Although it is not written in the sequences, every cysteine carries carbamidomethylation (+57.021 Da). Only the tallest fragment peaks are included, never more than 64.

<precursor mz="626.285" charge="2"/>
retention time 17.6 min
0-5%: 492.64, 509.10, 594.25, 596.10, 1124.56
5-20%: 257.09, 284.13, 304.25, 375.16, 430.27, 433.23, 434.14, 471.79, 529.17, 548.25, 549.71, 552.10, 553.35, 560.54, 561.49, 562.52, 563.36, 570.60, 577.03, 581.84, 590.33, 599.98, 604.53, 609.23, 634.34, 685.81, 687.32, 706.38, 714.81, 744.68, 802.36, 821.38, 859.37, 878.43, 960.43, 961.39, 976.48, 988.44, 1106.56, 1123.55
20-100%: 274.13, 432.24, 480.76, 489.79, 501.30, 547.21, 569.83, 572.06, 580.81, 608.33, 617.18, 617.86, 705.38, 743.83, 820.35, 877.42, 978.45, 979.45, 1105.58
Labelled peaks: 634.34 -> y5, 705.38 -> y6 +A, 820.35 -> y7 +D, 877.42 -> y8 +G, 978.45 -> y9 +T, 489.79 -> y9^2, 569.83 -> y10^2 +C, 274.13 -> b2 +LC, 375.16 -> b3 +T, 976.48 -> b9, 1105.58 -> b10 +E, 553.35 -> b10^2, 859.37 -> y8-H2O, 960.43 -> y9-H2O, 529.17 -> b5-H2O, 432.24 -> y3 or b4, 547.21 -> b5 or y4, 802.36 -> y7-H2O or b8-H2O, 617.18 -> precursor-H2O^2, 706.38 -> y6 iso1, 821.38 -> y7 iso1, 878.43 -> y8 iso1, 979.45 -> y9 iso1, 1106.56 -> b10 iso1
Possible peptides:
#1 LCTGDASDREK, 0.99
Mods: only the fixed ones | Chemical formula: C48H82N16O21S | Intensity explained: 58% | Protein's organism: Escherichia coli | Order taken from the database: S7-R9

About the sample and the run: The sample derives from Escherichia coli. Recorded for this sample: method: C18 nanoLC, Orbitrap Fusion Lumos, positive mode, DDA CID. The digest was prepared with trypsin. The spectra were recorded with CID fragmentation. Fragments were measured at unit resolution, so match them within 0.5 m/z.